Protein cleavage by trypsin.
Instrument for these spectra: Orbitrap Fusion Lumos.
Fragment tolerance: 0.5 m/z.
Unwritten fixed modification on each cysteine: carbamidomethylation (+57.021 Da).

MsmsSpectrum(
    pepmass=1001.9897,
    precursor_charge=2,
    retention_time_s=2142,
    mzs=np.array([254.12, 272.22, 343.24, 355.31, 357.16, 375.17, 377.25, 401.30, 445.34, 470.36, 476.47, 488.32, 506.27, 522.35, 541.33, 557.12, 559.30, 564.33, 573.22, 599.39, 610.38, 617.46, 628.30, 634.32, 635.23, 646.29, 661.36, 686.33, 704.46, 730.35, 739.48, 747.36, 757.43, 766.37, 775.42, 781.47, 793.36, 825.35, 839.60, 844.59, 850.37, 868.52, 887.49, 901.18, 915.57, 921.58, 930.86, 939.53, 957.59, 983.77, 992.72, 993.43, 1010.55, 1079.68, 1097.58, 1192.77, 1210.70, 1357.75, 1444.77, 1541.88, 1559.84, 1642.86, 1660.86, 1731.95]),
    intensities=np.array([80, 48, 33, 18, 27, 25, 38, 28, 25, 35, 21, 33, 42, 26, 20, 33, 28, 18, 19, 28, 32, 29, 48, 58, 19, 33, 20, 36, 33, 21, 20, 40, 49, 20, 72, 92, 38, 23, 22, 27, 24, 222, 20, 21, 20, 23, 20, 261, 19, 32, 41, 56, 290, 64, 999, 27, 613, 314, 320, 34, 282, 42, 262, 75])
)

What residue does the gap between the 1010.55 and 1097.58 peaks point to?
The separation is 87.03, consistent with serine (S) at residue mass 87.03.

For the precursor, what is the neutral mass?
In daltons, 2001.965, from (m/z − 1.00728) × 2.

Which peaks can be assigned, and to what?
377.25 y3 +TTR, 506.27 y4 +E, 634.32 y5 +Q, 781.47 y6 +F, 868.52 y7 +S, 939.53 y8 +A, 1010.55 y9 +A, 1097.58 y10 +S, 1210.70 y11 +I, 1357.75 y12 +F, 1444.77 y13 +S, 1559.84 y14 +D, 1660.86 y15 +T, 1731.95 y16 +A, 272.22 b3 +ASL, 343.24 b4 +A, 559.30 b6 +TD, 646.29 b7 +S, 793.36 b8 +F, 488.32 y4-H2O, 850.37 y7-H2O, 921.58 y8-H2O, 1079.68 y10-H2O, 1192.77 y11-H2O, 1541.88 y14-H2O, 1642.86 y15-H2O, 254.12 b3-H2O, 541.33 b6-H2O, 628.30 b7-H2O, 775.42 b8-H2O, 635.23 y5 isotope

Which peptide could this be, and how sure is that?
ASLATDSFISAASFQETTR
Conf.: firm

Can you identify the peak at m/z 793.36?
m/z 793.36 is b8: the first 8 residues (ASLATDSF), charge 1+.

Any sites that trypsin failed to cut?
Missed cleavages: none.